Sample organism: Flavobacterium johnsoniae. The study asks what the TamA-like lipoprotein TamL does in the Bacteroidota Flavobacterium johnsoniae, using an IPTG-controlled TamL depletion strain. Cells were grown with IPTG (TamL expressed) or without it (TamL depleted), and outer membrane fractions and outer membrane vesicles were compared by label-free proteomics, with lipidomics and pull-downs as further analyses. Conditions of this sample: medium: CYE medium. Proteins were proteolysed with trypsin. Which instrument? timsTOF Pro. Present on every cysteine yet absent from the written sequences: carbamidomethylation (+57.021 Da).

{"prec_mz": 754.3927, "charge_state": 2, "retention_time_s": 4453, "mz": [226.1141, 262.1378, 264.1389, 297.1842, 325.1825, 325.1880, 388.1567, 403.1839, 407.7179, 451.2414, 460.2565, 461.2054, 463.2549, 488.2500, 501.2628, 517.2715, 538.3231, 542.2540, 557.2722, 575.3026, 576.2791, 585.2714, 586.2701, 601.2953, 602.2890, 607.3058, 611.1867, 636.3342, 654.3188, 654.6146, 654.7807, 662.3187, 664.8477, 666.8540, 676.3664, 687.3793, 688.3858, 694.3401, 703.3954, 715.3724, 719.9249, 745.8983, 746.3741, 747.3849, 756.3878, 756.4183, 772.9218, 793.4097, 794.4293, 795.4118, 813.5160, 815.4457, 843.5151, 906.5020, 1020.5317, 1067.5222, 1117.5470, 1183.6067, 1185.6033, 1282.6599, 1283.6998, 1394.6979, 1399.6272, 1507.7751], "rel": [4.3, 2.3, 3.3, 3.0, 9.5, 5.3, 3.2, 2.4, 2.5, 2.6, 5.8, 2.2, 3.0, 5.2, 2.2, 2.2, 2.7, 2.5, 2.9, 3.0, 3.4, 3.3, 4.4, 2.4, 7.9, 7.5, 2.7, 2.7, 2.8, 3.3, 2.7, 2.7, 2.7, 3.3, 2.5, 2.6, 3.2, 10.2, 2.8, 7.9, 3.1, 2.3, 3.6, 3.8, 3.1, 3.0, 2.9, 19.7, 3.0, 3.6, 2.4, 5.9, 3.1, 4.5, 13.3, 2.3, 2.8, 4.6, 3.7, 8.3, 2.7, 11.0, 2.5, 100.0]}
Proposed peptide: PQVYNIVSSELMK
P(correct): 99%
Monoisotopic mass: 1506.7752 Da
Error: -2.9 ppm
Measured neutral mass: 1506.771 Da
Specificity: one end was not made by the enzyme
Order taken from the database: P1-Q2, S9-E10, L11-K13
Ion assignments:
y5 607.3058
y6 694.3401
y7 793.4097
y8 906.5020
y9 1020.5317
y10 1183.6067
y11 1282.6599
b2 226.1141
b3 325.1880
b4 488.2500
b5 602.2890
b6 715.3724
b10 1117.5470
b5-NH3 585.2714
a4 460.2565
a6 687.3793
precursor 1507.7751
int(SELM) 461.2054